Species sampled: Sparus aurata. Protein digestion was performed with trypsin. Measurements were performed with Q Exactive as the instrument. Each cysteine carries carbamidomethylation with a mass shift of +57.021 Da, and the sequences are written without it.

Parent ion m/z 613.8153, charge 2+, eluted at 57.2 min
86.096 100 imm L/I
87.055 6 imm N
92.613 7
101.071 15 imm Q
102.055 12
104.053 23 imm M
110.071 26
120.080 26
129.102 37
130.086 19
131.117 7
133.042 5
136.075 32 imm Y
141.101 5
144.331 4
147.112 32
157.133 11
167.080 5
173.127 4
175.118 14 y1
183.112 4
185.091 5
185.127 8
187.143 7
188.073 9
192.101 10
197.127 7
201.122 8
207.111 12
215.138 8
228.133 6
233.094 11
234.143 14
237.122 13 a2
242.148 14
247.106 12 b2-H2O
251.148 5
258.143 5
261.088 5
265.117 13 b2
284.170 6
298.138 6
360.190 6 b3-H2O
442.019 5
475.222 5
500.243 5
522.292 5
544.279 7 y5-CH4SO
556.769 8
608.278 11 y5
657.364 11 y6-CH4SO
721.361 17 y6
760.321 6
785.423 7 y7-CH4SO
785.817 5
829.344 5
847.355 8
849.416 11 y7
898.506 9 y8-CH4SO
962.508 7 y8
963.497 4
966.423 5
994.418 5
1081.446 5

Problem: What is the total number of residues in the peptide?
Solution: Number of residues: 10.

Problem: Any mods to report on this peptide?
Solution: The answer is yes: oxidation on M8.

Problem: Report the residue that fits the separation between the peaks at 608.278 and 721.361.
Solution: Spacing 113.083 -> leucine or isoleucine (L/I), residue mass 113.084.

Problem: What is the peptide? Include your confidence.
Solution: YTLQINTM[Oxidation]AR
Chance of being right: 99%
Runners-up: none found

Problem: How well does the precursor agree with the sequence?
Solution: By calculation the m/z is 613.8135, which means an error of +2.9 ppm.

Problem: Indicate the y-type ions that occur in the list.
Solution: y1, y5, y6, y7 and y8.